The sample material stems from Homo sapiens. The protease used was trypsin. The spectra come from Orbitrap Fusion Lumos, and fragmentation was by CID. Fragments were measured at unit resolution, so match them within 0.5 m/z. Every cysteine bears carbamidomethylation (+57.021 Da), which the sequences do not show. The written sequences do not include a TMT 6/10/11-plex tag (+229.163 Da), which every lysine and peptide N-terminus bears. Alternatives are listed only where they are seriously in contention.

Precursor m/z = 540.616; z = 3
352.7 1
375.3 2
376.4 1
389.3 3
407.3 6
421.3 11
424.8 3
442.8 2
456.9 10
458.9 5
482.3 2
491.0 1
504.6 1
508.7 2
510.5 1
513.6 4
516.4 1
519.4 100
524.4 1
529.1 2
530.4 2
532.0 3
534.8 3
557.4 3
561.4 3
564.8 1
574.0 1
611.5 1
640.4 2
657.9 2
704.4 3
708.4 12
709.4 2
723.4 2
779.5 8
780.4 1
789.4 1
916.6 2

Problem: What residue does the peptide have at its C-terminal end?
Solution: Arginine (R).

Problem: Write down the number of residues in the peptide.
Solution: Peptide length = 11 residues.

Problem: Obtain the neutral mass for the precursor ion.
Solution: First m/z − 1.00728, then × 3: 1618.826 Da.

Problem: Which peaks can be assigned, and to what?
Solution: 708.4 (y5); 421.3 (b5^2); 456.9 (b6^2); 779.5 (y6); 458.9 (y7^2); 704.4 (b4); 557.4 (b3); 561.4 (y4); 534.8 (parent-H2O^3); 530.4 (b7^2); 709.4 (y5+i); 916.6 (y7); 780.4 (y6+i)

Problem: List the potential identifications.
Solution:
- AQQM[Oxidation]HAFSWIR	secure

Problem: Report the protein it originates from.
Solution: DNA-binding protein RFX7 (RFX7, Q2KHR2), residues 103 to 113.

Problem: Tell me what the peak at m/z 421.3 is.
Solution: The peak at m/z 421.3 is b5^2: the first 5 residues (AQQMH), charge 2+.

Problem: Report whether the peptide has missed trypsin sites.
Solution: No missed cleavages.